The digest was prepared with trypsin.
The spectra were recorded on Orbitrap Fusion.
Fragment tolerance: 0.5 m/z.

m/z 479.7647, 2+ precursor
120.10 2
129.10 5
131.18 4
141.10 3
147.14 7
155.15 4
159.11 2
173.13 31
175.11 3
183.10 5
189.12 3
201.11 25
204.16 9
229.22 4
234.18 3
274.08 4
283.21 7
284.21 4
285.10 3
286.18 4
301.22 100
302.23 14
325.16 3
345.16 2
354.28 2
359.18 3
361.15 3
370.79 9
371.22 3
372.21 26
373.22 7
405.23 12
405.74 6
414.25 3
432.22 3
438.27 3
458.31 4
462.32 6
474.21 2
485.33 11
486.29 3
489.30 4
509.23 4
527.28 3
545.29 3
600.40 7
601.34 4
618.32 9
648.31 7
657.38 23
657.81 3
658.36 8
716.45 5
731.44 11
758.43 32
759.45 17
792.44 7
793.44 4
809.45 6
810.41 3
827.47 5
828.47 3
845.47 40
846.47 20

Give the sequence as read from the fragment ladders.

Precursor (2+) at m/z 479.7647: neutral mass 957.515 Da.

y ions read from the C-terminal end; the starting point is water plus a proton (19.018):
y1 147.14: +128.12 = K/Q
y2 204.16: +57.02 = G
y3 301.22: +97.06 = P
y4 372.21: +70.99 = A
y5 485.33: +113.12 = L/I
y6 600.40: +115.07 = D
y7 657.38: +56.98 = G
y8 758.43: +101.05 = T
y9 845.47: +87.04 = S
What is left from the last y ion to MH+: 113.05 = L/I

b series read N-terminus first; origin at a proton (1.007):
b2 201.11: +200.10 = a gap that could be A + E, or L/I + S, or T + V
b3 302.23: +101.12 = T
b4 359.18: +56.95 = G
b5 474.21: +115.03 = D
b7 658.36: +184.15 = a gap that could be A + L/I, or P + S
Step from the last b ion to MH+ less water: 282.15 = a gap (residues unknown)

The matching sequence is ISTGDIAPGK, which has a calculated mass of 957.513 Da. The mass differences alone cannot distinguish L from I or K from Q.

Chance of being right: 99%
Peak identities: 301.22 y3, 845.47 y9, 758.43 y8, 173.13 a2, 372.21 y4, 201.11 b2, 657.38 y7, 846.47 y9 isotope, 759.45 y8 isotope, 302.23 b3, 485.33 y5, 204.16 y2, 370.79 y8-H2O^2, 658.36 b7, 373.22 y4 isotope, 283.21 y3-H2O, 147.14 y1, 600.40 y6, 129.10 y1-H2O, 183.10 b2-H2O, 827.47 y9-H2O, 359.18 b4, 486.29 y5 isotope, 354.28 y4-H2O, 474.21 b5